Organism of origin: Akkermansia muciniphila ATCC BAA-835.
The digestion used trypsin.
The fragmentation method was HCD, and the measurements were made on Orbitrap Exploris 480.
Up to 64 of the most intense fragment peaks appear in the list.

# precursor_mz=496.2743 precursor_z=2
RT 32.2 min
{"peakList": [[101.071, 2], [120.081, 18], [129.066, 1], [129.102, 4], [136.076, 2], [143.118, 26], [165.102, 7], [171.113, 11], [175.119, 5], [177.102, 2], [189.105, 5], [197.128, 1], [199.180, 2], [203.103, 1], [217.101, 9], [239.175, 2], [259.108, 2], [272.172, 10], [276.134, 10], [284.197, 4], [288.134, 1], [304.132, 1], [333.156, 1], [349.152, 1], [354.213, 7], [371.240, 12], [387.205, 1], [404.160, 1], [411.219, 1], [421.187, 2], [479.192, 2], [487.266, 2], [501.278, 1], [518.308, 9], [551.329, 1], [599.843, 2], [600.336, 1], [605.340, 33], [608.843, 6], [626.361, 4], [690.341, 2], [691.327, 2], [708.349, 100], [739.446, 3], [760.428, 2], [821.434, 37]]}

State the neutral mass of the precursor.
Using (m/z − 1.00728) × 2, the mass is 990.534 Da.

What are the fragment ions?
175.119 → y1
371.240 → y3
518.308 → y4
605.340 → y5
708.349 → y6
821.434 → y7
411.219 → y7²⁺
171.113 → b2
284.197 → b3
387.205 → b4
354.213 → y3-NH3
501.278 → y4-NH3
690.341 → y6-H2O
691.327 → y6-NH3
143.118 → a2
487.266 → p-H2O²⁺
189.105 → internal-IC-CO
197.128 → internal-PV
217.101 → internal-IC
304.132 → internal-ICS
120.081 → immonium F

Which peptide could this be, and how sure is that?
{"GLICSFPVR": "almost certain"}

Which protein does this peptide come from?
Malate dehydrogenase (mdh, B2UKY5), residues 278 to 286.

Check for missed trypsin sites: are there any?
Missed cleavages: none.

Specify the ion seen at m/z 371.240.
m/z 371.240 is identified as y3, representing the last 3 residues (PVR), charge 1+.

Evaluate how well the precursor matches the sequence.
theoretical_mz=496.2733; error=+2.0 ppm.